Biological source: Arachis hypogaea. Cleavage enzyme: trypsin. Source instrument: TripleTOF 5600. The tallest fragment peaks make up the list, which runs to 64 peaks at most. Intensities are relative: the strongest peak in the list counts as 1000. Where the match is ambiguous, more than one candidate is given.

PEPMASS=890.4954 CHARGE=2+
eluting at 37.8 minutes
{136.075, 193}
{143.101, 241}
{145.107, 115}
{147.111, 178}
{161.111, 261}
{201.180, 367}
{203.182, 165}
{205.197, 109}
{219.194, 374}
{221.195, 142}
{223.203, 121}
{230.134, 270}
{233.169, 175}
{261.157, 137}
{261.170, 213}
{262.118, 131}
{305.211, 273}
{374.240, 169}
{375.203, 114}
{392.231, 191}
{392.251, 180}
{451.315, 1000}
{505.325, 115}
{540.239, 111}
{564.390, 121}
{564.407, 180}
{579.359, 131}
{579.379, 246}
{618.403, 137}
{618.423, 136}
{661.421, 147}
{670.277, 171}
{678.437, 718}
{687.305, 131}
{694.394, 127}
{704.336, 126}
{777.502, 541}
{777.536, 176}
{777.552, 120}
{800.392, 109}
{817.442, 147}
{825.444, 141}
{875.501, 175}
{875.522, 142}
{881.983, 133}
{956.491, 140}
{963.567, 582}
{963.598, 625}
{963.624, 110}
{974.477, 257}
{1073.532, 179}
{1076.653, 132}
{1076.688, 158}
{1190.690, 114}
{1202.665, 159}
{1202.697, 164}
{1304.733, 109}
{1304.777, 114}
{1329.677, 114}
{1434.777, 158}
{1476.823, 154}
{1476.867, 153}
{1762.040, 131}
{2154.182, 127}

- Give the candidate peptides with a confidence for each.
  IFNTNNLWVNLK[+304.2054] (very high)

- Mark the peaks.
  233.169,a2
261.157,b2
305.211,intact tag
375.203,b3
451.315,y1
564.407,y2
661.421,y3-NH3
678.437,y3
687.305,b6-NH3
694.394,y9-H2O++
704.336,b6
777.502,y4
800.392,b7-NH3
825.444,y11-NH3++
881.983,precursor-NH3++
963.598,y5
1076.688,y6
1304.777,y8
1329.677,b11